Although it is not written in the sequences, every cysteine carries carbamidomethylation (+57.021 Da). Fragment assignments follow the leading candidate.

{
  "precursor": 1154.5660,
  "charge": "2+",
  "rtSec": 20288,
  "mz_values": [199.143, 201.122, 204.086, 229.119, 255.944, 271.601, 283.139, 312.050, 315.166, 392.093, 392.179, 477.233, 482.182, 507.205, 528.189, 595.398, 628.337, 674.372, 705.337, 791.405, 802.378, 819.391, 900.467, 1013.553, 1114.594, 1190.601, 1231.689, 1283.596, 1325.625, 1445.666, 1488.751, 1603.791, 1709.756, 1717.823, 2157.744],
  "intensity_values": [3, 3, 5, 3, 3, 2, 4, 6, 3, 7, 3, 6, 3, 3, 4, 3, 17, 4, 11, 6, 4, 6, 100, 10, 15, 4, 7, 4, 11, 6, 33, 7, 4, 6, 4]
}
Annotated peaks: 674.37 y6, 900.47 y8 +PE, 1013.55 y9 +I, 1114.59 y10 +T, 1488.75 y13 +PNY, 1717.82 y15 +DN, 199.14 b2 +VV, 477.23 b4 +YD, 705.34 b6 +LD, 819.39 b7 +N, 201.12 internal DL-CO, 229.12 internal DL, 392.18 internal YDL, 507.21 internal YDLD, 528.19 internal PEEGD
Proposed sequence: VVYDLDNPNYTIPEEGDILK picked at isotope +1 [60%] / VVYDLDN(deam)PNYTIPEEGDILK [25%]
Deamidation and a 13C precursor both add about 1 Da.
Protein match: Cytosolic carboxypeptidase 1 (AGTPBP1, Q9UPW5)
Location: 692-711
Observed mass: 2307.117 Da (M+1 peak)

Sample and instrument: Source organism: Homo sapiens. Proteolysis: trypsin. Fragmentation mode: HCD.